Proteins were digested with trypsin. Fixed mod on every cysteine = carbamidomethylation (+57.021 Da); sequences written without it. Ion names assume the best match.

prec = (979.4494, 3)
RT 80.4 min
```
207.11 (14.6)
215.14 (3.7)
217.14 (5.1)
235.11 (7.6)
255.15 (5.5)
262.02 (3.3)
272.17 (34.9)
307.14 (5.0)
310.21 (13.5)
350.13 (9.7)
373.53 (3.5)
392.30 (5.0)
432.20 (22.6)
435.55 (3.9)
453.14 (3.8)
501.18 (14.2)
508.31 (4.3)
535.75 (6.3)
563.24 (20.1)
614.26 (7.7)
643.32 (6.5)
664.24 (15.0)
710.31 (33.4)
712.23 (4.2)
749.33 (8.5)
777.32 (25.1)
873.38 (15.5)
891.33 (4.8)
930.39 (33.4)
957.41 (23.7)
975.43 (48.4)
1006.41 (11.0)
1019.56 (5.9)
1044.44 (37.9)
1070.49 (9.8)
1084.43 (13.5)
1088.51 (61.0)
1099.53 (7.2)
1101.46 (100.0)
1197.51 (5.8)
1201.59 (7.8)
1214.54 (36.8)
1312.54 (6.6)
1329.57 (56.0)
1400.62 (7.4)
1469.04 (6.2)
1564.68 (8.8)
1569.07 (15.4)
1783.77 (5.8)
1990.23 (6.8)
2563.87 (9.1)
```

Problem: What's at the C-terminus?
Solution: R, arginine.

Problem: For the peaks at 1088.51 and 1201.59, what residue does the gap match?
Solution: Observed difference: 113.08. Matching residue: leucine or isoleucine (L/I). Residue mass: 113.08.

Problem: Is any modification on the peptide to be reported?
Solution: No, there is none to report.

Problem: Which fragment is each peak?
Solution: 272.17 y2; 432.20 y3; 563.24 y4; 710.31 y5; 873.38 y6; 930.39 y7; 1044.44 y8; 1101.46 y9; 1214.54 y10; 1329.57 y11; 1400.62 y12; 614.26 b5; 777.32 b6; 975.43 b8; 1088.51 b9; 1201.59 b10; 255.15 y2-NH3; 1084.43 y9-NH3; 1197.51 y10-NH3; 1312.54 y11-NH3; 957.41 b8-H2O; 1070.49 b9-H2O; 749.33 a6; 215.14 int TL; 235.11 int AY; 350.13 int YAD; 453.14 int CEY; 501.18 int PNCE; 664.24 int PNCEY

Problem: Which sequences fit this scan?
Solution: LPNCEYPTLITAYADLGNGYFMCPR
Reliability: very strong